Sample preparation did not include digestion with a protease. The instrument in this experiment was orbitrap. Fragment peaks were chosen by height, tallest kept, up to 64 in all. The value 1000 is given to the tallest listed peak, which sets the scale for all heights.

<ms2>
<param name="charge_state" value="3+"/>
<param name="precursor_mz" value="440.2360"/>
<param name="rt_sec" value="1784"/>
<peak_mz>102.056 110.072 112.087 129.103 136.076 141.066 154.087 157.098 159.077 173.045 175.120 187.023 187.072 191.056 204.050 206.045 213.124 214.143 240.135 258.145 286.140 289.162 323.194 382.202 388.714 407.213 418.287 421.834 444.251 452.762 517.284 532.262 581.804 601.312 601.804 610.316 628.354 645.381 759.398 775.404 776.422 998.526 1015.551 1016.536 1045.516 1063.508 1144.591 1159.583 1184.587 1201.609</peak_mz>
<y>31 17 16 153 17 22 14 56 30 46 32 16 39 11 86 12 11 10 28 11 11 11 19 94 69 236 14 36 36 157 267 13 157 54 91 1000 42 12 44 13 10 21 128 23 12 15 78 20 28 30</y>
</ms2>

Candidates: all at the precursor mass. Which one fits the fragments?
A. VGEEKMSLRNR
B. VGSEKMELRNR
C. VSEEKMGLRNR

Option A: VGEEKMSLRNR. Count of matched b and y ions: 13 for A, 6 for B and 4 for C.

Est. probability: 99%
Fragment assignments: 610.316 y10++, 517.284 y8++, 407.213 y10+++, 452.762 y7++, 581.804 y9++, 129.103 a2, 1015.551 y8-H2O, 601.804 y10-NH3++, 1144.591 b10, 388.714 y6++, 157.098 b2, 601.312 y10-H2O++, 759.398 y6-NH3, 628.354 y5-NH3, 187.072 int. GE, 444.251 y7-NH3++, 175.120 y1, 102.056 immonium E, 159.077 int. GE-CO, 1201.609 y10-H2O, 1016.536 y8-NH3, 323.194 y5++, 112.087 immonium R-NH3, 645.381 y5, 289.162 y2, 286.140 b3, 258.145 a3, 776.422 y6